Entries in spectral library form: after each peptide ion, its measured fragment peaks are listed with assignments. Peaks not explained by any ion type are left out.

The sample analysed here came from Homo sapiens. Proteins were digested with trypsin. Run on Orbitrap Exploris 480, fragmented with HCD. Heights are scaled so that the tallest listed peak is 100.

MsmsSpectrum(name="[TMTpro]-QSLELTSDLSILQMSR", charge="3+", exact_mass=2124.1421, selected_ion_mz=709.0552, peak_mz=[158.093,173.128,175.119,197.128,201.123,215.139,242.150,245.124,262.151,286.103,304.114,305.214,393.191,433.273,502.295,520.305,521.250,605.395,615.378,633.389,634.334,734.438,747.418,762.432,834.450,875.516,947.535,976.563,1062.561,1149.593,1178.622,1250.641], relInt=[5,14,24,8,17,14,9,5,9,8,6,17,10,21,11,39,20,7,7,34,35,10,18,100,44,20,22,5,13,18,9,10], ion=["y1-NH3","internal SL-CO","y1","internal LT-H2O","internal SL","internal LT","internal LQ","y2-NH3","y2","internal TSD-H2O","internal TSD","whole tag","y3","b1","b2-H2O","b2","y4","a3","b3-H2O","b3","y5","a4","y6","b4","y7","b5","y8","b6","y9","y10","b8","y11"])
Probability: 99%

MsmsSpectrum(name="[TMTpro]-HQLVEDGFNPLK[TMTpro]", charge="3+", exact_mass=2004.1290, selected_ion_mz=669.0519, peak_mz=[110.071,120.081,183.149,211.144,221.640,229.118,262.119,285.669,305.214,331.232,342.212,391.746,414.278,442.273,451.320,456.267,513.780,542.291,542.337,564.404,570.332,655.421,661.457,683.416,754.490,775.500,782.485,911.528,1026.554,1083.576], relInt=[11,29,14,4,4,3,3,100,13,11,55,15,9,48,70,8,11,12,4,28,35,5,55,24,3,6,12,4,5,5], ion=["imm(H)","imm(F)","internal PL-CO","internal PL","b1^2","internal VE","internal FN","b2^2","whole tag","y3^2","b3^2","b4^2","a1","b1","y1","b5^2","b6^2","b7^2","a2","y2","b2","a3","y3","b3","a4","y4","b4","b5","b6","b7"])
Probability: 99%